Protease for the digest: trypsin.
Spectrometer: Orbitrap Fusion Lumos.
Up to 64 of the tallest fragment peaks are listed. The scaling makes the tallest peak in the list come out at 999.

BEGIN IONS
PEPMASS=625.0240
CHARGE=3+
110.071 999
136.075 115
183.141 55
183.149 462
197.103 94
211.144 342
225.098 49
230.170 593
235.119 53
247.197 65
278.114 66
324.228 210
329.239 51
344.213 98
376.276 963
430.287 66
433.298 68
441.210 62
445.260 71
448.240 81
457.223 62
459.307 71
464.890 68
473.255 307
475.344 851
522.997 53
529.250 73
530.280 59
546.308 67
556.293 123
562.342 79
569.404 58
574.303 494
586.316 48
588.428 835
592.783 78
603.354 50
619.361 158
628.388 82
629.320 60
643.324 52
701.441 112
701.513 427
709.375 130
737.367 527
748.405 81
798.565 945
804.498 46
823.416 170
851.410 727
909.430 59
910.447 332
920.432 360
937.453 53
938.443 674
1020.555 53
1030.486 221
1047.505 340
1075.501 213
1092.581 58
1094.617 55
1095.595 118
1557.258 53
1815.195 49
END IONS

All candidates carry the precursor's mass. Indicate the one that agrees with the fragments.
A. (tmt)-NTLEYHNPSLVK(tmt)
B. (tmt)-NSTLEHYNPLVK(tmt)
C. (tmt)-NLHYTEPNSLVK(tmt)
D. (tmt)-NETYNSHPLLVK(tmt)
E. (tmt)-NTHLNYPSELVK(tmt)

D, sequence (tmt)-NETYNSHPLLVK(tmt). Compare the matched b and y ions: 6 for A, 5 for B, 5 for C, 13 for D and 7 for E.

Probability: 99%
Peak assignments: imm(H) (110.071) | imm(Y) (136.075) | internal PL-CO (183.149) | internal SH-CO (197.103) | internal PL (211.144) | internal SH (225.098) | whole tag (230.170) | internal HP (235.119) | internal YN (278.114) | internal PLL (324.228) | b1 (344.213) | y1 (376.276) | a2 (445.260) | b2 (473.255) | y2 (475.344) | b7-H2O 2+ (529.250) | a3 (546.308) | b3-H2O (556.293) | b3 (574.303) | y3 (588.428) | b9 2+ (643.324) | y4 (701.513) | a4 (709.375) | b4 (737.367) | y5 (798.565) | a5 (823.416) | b5 (851.410) | a6 (910.447) | b6-H2O (920.432) | b6 (938.443) | a7 (1047.505) | b7 (1075.501)